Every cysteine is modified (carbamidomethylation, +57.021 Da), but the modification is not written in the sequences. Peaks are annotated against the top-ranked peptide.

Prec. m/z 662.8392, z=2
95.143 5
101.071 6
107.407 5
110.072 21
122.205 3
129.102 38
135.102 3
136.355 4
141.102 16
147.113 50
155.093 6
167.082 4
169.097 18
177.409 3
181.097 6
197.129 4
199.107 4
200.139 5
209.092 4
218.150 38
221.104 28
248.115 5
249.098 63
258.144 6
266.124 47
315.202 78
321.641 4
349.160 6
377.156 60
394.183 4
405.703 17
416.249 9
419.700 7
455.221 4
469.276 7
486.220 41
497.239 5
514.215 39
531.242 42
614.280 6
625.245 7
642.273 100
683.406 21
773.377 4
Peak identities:
147.113	y1 +K
218.150	y2 +A
315.202	y3 +P
416.249	y4 +T
683.406	y7 +PVA
249.098	b2 +[Gln->pyro-Glu]-QH
377.156	b3 +Q
514.215	b4 +H
642.273	b5 +Q
419.700	b7++ +PV
455.221	b8++ +A
129.102	y1-H2O
200.139	y2-H2O
469.276	y5-H2O
625.245	b5-NH3
221.104	a2
349.160	a3
486.220	a4
614.280	a5
141.102	internal PA-CO
169.097	internal PA
181.097	internal TP-H2O
197.129	internal PV
199.107	internal TP
266.124	internal HQ
394.183	internal QHQ
531.242	internal HQHQ
101.071	imm. Q
110.072	imm. H
Sequence: [Gln->pyro-Glu]-QHQHQPVATPAK
Match confidence: very strong
Mods: cyclisation to pyroglutamate on the N-terminus
Formula: C58H89N19O17
Calculated monoisotopic mass: 1323.6684 Da
Precursor error: -3.4 ppm
Intensity explained: 91%
Bonds covered: 9 of 11
Protein: UPF0743 protein YCR087C-A (YCR087C-A, P37263)
Taxon: Saccharomyces cerevisiae
Stretches of unproven order: Q1-H2, P6-V7

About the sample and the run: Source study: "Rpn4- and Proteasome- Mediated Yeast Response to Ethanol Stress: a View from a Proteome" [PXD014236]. Species sampled: Saccharomyces cerevisiae. Recorded for this sample: medium: YPD. Proteins were proteolysed with trypsin. Note that the instrument was Q Exactive HF.